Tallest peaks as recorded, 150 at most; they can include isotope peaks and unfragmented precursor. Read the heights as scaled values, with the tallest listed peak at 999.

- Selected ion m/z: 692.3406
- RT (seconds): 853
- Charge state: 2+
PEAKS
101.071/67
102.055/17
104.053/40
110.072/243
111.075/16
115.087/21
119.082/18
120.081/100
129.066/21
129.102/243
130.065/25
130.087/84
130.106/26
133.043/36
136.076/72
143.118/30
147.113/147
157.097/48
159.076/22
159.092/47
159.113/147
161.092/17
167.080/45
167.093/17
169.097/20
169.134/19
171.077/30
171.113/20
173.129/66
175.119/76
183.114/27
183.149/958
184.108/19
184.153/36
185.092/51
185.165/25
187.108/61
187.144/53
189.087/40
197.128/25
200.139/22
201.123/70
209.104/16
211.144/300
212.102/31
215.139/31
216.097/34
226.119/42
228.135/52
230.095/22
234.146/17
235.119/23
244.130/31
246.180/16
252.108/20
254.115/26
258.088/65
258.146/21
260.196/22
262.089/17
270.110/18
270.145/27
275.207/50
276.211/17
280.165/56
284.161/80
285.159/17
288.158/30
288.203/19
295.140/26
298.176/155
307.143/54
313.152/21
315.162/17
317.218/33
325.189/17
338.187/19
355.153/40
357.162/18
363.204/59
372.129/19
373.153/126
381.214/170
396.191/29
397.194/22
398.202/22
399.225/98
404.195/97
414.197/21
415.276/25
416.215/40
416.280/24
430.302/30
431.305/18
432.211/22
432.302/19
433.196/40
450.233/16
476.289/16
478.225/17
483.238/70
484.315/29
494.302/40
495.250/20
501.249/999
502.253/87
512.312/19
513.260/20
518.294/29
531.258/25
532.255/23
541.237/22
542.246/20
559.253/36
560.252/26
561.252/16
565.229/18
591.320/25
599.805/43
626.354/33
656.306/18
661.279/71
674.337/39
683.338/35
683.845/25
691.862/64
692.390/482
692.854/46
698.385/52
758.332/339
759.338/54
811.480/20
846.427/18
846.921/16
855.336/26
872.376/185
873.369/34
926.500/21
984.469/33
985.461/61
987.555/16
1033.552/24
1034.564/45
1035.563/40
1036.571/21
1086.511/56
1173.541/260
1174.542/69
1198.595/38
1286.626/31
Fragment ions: y1+ (147.113); y2+ (307.143); y3+ (404.195); y4+ (501.249); y5+ (661.279); y6+ (758.332); y7+ (872.376); y8+ (985.461); y9+ (1086.511); y10+ (1173.541); y11+ (1286.626); b2+ (211.144); b3+ (298.176); b4+ (399.225); b5+ (512.312); b6+ (626.354); y1-H2O+ (129.102); y1-NH3+ (130.087); y4-H2O+ (483.238); b3-H2O+ (280.165); b4-H2O+ (381.214); b5-H2O+ (494.302); a2+ (183.149); a5+ (484.315); parent-H2O++ (683.338); int(ST-CO) (161.092); int(ST-H2O) (171.077); int(IS-CO) (173.129); int(IS-H2O) (183.114); int(NP-CO) (184.108); int(TI-CO) (187.144); int(ST) (189.087); int(TI-H2O) (197.128); int(IN-CO) (200.139); int(IS) (201.123); int(NP) (212.102); int(TI) (215.139); int(IN) (228.135); int(INP) (325.189); int(STIN) (416.215); Imm-C(cam) (133.043); y1-H2O+ 13C (130.106); a2+ 13C (184.153); y4+ 13C (502.253); parent-H2O++ 13C (683.845); y6+ 13C (759.338); y10+ 13C (1174.542)
Peptide candidates:
- PISTINPC[+57.0215]PPC[+57.0215]K	very high
PTMs: carbamidomethylation on C8 and carbamidomethylation on C11
Molecular formula: C59H98N16O18S2
Mass error: -1.4 ppm
Share of listed intensity explained: 58%
Bond coverage: 11 of 11
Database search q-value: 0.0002
Neutral mass: 1382.667 Da

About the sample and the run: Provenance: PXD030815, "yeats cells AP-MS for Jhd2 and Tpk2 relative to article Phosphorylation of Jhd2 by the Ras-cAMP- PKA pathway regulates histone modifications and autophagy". Sample organism: Saccharomyces cerevisiae. Sample details: material: affinity-purified protein complexes from cell lysate; medium: YPD rich medium; time: grown to OD600 1.0; extract: anti-FLAG or IgG bead affinity purification, on-bead trypsin digest. Proteolysis: trypsin. How were the spectra acquired? On Q Exactive HF, using HCD.